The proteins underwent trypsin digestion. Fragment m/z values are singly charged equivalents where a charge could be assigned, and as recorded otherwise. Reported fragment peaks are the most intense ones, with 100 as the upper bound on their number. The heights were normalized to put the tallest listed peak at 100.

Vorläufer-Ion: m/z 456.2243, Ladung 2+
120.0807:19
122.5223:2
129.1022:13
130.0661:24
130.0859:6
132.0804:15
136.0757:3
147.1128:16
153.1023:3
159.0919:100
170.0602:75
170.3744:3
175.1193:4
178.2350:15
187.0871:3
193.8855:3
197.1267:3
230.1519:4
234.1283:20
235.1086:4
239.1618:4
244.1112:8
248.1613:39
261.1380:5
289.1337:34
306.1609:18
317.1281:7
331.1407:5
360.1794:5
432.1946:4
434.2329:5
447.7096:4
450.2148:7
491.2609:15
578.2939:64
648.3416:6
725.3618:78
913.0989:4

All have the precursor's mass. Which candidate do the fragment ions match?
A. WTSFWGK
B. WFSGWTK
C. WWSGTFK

Result: B, WFSGWTK.

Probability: 99%
Peak labels: 120.0807 (F immonium) | 129.1022 (y1-H2O) | 130.0859 (y1-NH3) | 147.1128 (y1) | 159.0919 (W immonium) | 230.1519 (y2-H2O) | 235.1086 (internal FS) | 248.1613 (y2) | 306.1609 (a2) | 331.1407 (internal SGW) | 447.7096 (precursor-NH3++) | 491.2609 (y4) | 578.2939 (y5) | 725.3618 (y6)